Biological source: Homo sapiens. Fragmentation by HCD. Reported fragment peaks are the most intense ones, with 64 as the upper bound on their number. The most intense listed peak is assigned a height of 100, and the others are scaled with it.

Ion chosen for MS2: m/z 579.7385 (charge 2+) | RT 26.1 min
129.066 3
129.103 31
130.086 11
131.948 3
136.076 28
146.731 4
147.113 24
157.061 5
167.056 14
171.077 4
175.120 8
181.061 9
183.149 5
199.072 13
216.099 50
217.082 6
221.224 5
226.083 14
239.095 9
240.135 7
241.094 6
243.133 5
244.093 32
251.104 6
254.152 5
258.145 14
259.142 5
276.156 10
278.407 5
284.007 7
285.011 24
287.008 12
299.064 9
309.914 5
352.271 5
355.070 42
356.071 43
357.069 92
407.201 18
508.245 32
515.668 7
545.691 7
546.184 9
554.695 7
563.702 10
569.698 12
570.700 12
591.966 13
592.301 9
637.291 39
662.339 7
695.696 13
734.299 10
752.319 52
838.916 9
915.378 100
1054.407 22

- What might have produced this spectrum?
  NEYDETMEK
Reliability: 0.99

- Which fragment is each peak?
  147.113: y1 +K, 276.156: y2 +E, 407.201: y3 +M, 508.245: y4 +T, 637.291: y5 +E, 752.319: y6 +D, 915.378: y7 +Y, 244.093: b2 +NE, 129.103: y1-H2O, 130.086: y1-NH3, 258.145: y2-H2O, 734.299: y6-H2O, 226.083: b2-H2O, 216.099: a2, 136.076: Y immonium

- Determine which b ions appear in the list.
  b2.

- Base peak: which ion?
  m/z 915.378 is identified as y7, representing the last 7 residues (YDETMEK), charge 1+.

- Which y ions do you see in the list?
  y1, y2, y3, y4, y5, y6 and y7.

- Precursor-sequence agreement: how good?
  +6.7 ppm, based on a calculated m/z of 579.7346.